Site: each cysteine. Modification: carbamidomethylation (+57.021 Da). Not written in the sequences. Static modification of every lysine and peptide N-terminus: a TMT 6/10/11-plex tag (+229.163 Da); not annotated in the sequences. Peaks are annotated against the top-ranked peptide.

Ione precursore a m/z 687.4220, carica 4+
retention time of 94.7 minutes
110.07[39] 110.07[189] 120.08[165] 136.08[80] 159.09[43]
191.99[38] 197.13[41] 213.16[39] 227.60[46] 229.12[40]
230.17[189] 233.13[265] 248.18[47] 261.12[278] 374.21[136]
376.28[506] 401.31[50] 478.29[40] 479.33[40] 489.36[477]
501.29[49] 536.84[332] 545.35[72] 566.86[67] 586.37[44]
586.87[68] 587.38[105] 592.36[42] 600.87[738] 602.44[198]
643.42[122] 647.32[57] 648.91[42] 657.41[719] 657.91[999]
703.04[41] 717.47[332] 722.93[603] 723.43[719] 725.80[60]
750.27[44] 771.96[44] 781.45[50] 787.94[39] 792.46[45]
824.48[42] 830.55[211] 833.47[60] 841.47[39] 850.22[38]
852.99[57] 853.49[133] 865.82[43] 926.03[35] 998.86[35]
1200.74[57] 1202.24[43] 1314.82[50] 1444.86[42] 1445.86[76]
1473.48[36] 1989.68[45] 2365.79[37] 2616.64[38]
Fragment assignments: y1 +K = 376.28; y2 +L = 489.36; y3 +I = 602.44; y4 +D = 717.47; y5 +L = 830.55; b5^2+ = 479.33; b6^2+ +D = 536.84; b7 +Q = 1200.74; b7^2+ = 600.87; b8^2+ +L = 657.41; b9 +M = 1444.86; b9^2+ = 722.93; b11^2+ +PY = 852.99; b7-17^2+ = 592.36; internal-LV = 213.16; internal-ID = 229.12; internal-PY-28 = 233.13; internal-PY = 261.12; internal-PYL = 374.21; imm Y = 136.08; whole tag = 230.17; b8^2+ 13C = 657.91; b9^2+ 13C = 723.43
Interpretation: KVSAIDQLMPYLVLDILK
Probability: 99%
PTMs: only the fixed ones; Elemental formula: C120[13C]12H223N24[15N]3O32S; Source protein: Sodium-coupled monocarboxylate transporter 1 (Slc5a8, Q8BYF6); Protein positions: 315-332

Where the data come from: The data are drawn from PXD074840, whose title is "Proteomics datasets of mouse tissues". Sample origin: Mus musculus. Experimental condition: strain: C57BL/6N; sex: male and female mixed in TMT set. Digested with trypsin. The peptide ions were fragmented by HCD; the mass spectrometer was Orbitrap Exploris 240.